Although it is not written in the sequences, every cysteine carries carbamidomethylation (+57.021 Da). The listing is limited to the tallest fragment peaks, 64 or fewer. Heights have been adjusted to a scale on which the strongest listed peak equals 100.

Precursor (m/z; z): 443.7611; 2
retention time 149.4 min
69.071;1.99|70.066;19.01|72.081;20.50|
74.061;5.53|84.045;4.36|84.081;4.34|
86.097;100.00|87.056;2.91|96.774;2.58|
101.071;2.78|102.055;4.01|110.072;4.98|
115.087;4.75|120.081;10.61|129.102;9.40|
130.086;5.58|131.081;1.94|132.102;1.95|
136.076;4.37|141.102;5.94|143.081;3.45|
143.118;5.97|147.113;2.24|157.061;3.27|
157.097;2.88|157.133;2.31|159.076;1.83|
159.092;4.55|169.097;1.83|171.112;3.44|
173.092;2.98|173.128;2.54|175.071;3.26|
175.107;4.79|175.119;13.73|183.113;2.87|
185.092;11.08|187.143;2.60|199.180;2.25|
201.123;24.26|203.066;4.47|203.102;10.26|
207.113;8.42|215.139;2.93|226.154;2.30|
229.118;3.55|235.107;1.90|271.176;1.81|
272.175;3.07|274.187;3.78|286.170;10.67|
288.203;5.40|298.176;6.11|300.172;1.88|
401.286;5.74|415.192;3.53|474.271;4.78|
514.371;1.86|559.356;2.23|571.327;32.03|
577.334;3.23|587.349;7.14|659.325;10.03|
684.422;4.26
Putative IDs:
1) IWIEGLR (confidence 0.80)
Labelled peaks:
m/z 84.045: imm E-H2O
m/z 86.097: imm L/I
m/z 102.055: imm E
m/z 159.092: imm W
m/z 175.119: y1
m/z 271.176: y2-NH3
m/z 272.175: a2
m/z 288.203: y2
m/z 300.172: b2
m/z 474.271: y4
m/z 587.349: y5

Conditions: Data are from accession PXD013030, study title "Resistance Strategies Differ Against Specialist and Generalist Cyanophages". The sample: organism: Synechococcus; treatment: cyanophage infection. Proteins were digested with trypsin. Mass spectrometer: Q Exactive. Fragmentation method: HCD.